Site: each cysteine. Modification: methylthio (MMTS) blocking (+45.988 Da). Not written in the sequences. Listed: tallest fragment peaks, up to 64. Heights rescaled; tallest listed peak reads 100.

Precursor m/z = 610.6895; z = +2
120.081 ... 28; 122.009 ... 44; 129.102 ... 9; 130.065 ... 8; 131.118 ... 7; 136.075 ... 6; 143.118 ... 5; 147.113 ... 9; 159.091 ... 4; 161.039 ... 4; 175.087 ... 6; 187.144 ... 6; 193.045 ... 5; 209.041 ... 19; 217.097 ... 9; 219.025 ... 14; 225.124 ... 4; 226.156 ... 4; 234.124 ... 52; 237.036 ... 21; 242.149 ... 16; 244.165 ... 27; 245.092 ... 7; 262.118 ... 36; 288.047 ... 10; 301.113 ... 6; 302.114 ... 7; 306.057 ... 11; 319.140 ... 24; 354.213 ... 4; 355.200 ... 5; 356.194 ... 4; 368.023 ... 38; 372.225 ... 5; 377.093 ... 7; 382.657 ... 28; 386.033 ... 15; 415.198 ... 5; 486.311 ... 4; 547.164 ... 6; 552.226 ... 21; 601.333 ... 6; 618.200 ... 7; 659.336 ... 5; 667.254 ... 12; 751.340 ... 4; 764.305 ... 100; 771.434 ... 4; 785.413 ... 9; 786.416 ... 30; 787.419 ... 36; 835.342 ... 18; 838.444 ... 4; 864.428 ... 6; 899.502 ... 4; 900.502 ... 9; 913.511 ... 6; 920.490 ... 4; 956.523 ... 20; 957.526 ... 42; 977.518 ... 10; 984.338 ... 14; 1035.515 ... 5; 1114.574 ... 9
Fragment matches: 147.113 (y1), 552.226 (y5), 667.254 (y6), 764.305 (y7), 382.657 (y7++), 835.342 (y8), 984.338 (y9), 237.036 (b2), 386.033 (b3), 129.102 (y1-H2O), 219.025 (b2-H2O), 368.023 (b3-H2O), 122.009 (a1), 209.041 (a2), 547.164 (int PDGCQ), 618.200 (int PDGCQA)
Rank 1: CSCAPDGCQAK
P(correct): 0.99
Molecular formula: C43H73N13O16S6; Backbone bonds with an ion: 6 of 10; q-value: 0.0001; Protein's organism: Rattus norvegicus; Neutral mass: 1219.364 Da

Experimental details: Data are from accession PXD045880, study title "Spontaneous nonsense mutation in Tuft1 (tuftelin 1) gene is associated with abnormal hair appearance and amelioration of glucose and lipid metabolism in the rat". Taxonomy: Rattus norvegicus. Digestion protease: trypsin. Instrument = Orbitrap Exploris 480; fragmentation = HCD.